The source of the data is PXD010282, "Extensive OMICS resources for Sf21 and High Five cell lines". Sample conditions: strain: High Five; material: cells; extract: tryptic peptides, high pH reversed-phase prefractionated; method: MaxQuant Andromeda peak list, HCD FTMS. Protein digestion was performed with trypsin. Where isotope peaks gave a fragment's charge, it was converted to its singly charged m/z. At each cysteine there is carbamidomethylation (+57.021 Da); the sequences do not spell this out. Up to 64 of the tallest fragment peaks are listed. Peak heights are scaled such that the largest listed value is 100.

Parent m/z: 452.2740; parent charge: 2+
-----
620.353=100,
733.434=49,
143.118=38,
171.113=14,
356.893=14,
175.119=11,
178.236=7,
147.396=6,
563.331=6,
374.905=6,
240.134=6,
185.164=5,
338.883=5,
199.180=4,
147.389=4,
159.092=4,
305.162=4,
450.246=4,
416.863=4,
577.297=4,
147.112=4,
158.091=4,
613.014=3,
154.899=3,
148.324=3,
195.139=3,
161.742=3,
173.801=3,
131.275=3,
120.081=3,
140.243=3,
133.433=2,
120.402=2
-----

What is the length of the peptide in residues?
8 residues long.

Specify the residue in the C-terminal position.
Arginine [R].

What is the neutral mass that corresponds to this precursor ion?
Applying (m/z − 1.00728) × 2 yields 902.533 Da.

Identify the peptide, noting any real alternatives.
GLLGLQFR
Est. probability: 0.98

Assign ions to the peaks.
120.081  imm F
143.118  a2
158.091  y1-NH3
171.113  b2
175.119  y1
305.162  y2-NH3
450.246  y3
563.331  y4
620.353  y5
733.434  y6

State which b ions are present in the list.
b2.

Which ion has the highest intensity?
The peak at m/z 620.353 is the ion y5, which here means the last 5 residues (GLQFR), charge 1+.

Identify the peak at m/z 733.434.
The peak at m/z 733.434 is y6: the last 6 residues (LGLQFR), charge 1+.